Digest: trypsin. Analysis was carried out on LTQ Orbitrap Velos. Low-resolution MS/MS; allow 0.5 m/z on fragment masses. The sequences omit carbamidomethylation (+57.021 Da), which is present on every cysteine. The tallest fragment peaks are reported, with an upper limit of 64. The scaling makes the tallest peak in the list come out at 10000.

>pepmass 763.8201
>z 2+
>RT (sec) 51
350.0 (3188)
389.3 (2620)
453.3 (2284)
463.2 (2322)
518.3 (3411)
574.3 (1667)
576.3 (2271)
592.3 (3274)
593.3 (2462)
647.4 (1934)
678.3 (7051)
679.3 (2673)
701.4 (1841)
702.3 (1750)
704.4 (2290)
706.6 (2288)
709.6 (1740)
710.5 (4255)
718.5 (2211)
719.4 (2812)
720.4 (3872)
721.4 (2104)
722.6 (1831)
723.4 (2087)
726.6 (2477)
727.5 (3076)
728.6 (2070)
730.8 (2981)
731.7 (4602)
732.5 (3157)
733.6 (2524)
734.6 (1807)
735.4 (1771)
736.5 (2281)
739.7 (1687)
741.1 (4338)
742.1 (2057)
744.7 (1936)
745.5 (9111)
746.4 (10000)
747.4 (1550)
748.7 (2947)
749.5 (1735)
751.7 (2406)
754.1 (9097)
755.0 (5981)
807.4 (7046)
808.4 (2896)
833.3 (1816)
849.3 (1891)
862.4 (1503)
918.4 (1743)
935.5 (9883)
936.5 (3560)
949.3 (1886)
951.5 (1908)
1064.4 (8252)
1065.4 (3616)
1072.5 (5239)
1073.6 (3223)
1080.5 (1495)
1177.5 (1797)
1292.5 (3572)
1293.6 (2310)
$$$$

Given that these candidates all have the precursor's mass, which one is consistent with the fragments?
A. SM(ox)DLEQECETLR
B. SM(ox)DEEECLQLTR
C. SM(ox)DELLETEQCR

Answer: A (SM(ox)DLEQECETLR). Matched b and y ions: 13 for A, 5 for B and 8 for C.

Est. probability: 99%
Annotation: b3 350.0; y3 389.3; b4 463.2; y4 518.3; b5-H2O 574.3; b5 592.3; y5 678.3; y5+i 679.3; b6 or y11^2 720.4; y6 807.4; y6+i 808.4; b7 849.3; y7-NH3 918.4; y7 935.5; y7+i 936.5; y8 1064.4; y8+i 1065.4; y9 1177.5; y10 1292.5; y10+i 1293.6